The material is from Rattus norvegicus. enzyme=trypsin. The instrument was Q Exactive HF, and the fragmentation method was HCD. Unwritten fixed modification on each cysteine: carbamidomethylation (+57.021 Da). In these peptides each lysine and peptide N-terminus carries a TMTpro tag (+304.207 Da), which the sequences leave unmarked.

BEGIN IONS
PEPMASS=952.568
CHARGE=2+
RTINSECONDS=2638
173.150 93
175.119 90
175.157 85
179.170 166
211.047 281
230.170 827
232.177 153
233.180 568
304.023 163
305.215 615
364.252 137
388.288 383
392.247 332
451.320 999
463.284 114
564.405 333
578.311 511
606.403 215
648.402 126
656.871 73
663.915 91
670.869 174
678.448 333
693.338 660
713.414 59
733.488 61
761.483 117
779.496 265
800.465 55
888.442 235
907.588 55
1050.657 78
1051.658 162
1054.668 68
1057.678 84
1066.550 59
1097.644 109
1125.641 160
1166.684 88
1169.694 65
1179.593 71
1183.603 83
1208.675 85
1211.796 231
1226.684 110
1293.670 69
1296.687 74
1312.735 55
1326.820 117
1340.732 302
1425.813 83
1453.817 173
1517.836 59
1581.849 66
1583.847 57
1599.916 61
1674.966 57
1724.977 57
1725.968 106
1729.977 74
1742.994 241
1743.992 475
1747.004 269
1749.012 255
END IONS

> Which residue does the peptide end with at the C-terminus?
Lysine (K).

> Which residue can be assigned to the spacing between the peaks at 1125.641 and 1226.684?
A gap of 101.043 fits threonine (T), residue mass 101.048.

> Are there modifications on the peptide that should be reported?
No.

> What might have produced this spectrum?
SADDKTNIK
Reliability: 99%
Other candidates: none close

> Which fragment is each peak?
451.320: y1, 564.405: y2, 678.448: y3, 779.496: y4, 1211.796: y5, 606.403: y5^2, 1326.820: y6, 663.915: y6^2, 392.247: b1, 463.284: b2, 578.311: b3, 693.338: b4, 1125.641: b5, 1226.684: b6, 1340.732: b7, 670.869: b7^2, 1453.817: b8, 761.483: y4-H2O, 1208.675: b6-H2O, 364.252: a1, 1097.644: a5, 1312.735: a7, 1425.813: a8, 648.402: KTN internal, 305.215: intact tag

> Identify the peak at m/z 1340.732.
The peak at m/z 1340.732 is assigned to b7, which represents the first 7 residues (SADDKTN), charge 1+.